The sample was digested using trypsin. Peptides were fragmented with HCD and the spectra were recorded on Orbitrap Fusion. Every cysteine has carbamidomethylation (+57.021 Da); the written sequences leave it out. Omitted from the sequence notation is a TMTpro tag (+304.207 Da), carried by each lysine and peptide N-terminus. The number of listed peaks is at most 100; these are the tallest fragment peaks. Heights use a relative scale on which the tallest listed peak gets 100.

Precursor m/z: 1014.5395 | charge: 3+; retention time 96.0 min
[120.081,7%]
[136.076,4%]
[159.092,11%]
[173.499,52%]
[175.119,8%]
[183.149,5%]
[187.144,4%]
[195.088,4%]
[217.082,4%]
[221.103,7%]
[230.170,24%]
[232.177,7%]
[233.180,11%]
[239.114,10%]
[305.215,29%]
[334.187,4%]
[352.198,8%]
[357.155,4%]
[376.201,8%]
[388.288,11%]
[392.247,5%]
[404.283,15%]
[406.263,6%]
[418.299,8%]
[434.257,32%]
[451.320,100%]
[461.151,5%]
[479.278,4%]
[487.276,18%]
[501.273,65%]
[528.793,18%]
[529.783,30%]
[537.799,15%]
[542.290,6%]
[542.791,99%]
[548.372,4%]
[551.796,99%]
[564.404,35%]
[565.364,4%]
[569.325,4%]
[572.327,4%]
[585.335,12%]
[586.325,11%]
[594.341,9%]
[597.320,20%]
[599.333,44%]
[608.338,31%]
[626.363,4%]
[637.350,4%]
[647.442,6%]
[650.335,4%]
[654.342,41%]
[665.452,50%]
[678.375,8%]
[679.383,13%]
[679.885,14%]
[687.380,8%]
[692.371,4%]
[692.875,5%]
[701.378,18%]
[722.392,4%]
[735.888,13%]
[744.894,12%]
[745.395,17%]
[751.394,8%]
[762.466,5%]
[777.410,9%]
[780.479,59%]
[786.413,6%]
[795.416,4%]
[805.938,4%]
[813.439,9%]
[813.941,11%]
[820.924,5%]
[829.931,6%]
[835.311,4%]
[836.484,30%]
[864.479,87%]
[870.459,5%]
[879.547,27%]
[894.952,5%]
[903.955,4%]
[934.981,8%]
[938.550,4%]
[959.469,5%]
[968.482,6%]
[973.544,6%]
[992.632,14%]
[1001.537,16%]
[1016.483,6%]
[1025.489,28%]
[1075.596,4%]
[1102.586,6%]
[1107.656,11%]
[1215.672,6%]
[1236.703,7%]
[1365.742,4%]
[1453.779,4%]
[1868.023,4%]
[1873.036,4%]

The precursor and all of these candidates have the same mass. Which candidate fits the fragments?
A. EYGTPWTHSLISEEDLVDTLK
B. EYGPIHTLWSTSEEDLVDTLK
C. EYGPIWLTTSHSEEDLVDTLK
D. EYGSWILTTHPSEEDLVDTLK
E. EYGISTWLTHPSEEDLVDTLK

Chosen: B (EYGPIHTLWSTSEEDLVDTLK).

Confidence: 99%
Annotated peaks:
y1 451.320
b7(2+) 551.796
b7-H2O(2+) 542.791
b5 864.479
b6(2+) 501.273
y4 780.479
y3 665.452
b8-H2O(2+) 599.333
b3 654.342
y2 564.404
b1 434.257
b8(2+) 608.338
a5 836.484
whole tag 305.215
b15(2+) 1025.489
y5 879.547
b2 597.320
b9(2+) 701.378
b10(2+) iso1 745.395
b6 1001.537
y6 992.632
b10-H2O(2+) 735.888
b10(2+) 744.894
y7 1107.656
imm. W 159.092
internal-HT 239.114
y11(2+) 777.410
b4 751.394
internal-IHT 352.198
y8 1236.703
internal-HT-H2O 221.103
b15-H2O(2+) 1016.483
b11-H2O(2+) 786.413
a1 406.263
y3-H2O 647.442
b12-H2O(2+) 829.931
b7 1102.586
b8 1215.672
a6 973.544
y12(2+) 820.924
b9-H2O(2+) iso1 692.875
internal-SEED 461.151
y4-H2O 762.466
imm. Y 136.076
y9 1365.742
b9-H2O(2+) 692.371
a2 569.325
internal-SE 217.082
internal-IHT-H2O 334.187
b11(2+) 795.416